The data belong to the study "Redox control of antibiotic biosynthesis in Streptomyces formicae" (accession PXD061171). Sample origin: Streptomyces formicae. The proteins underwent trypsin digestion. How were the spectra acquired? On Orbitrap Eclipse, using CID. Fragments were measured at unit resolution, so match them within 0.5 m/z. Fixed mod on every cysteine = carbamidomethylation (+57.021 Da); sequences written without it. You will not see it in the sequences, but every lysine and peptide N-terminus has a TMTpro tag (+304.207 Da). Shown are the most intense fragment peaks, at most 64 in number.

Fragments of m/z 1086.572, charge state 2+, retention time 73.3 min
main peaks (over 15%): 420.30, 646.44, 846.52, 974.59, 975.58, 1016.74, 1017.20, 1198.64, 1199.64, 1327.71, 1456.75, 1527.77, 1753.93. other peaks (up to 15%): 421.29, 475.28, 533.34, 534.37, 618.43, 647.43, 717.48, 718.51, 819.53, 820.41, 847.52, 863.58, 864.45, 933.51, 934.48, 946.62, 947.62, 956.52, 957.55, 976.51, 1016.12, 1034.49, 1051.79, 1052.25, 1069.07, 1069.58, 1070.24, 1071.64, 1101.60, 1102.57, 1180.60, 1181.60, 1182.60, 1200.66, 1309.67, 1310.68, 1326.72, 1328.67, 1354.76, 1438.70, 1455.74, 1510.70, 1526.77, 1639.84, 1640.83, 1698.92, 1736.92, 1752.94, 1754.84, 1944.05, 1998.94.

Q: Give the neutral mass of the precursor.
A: The m/z less the proton mass (1.00728), all multiplied by 2, is 2171.129 Da.

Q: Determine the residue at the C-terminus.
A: It is arginine (R).

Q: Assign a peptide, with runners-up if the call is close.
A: DLLAEQPPANSTGVWNR, 0.99

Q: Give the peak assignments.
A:
  420.30 b1
  421.29 b1 13C
  475.28 y3
  533.34 b2
  534.37 b2 13C
  618.43 a3
  646.44 b3
  647.43 b3 13C
  717.48 b4
  718.51 b4 13C
  819.53 y7
  846.52 b5
  847.52 b5 13C
  933.51 y8
  946.62 a6
  956.52 b6-H2O
  957.55 b6-NH3
  974.59 b6
  975.58 b6 13C
  1071.64 b7
  1101.60 y10
  1180.60 y11-H2O
  1181.60 y11-NH3
  1182.60 y11-NH3 13C
  1198.64 y11
  1309.67 y12-NH3
  1326.72 y12
  1438.70 y13-NH3
  1455.74 y13
  1526.77 y14
  1639.84 y15
  1752.94 y16

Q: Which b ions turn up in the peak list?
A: b1, b2, b3, b4, b5, b6 and b7.

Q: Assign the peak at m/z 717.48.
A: For m/z 717.48, the assignment is b4: the first 4 residues (DLLA), charge 1+.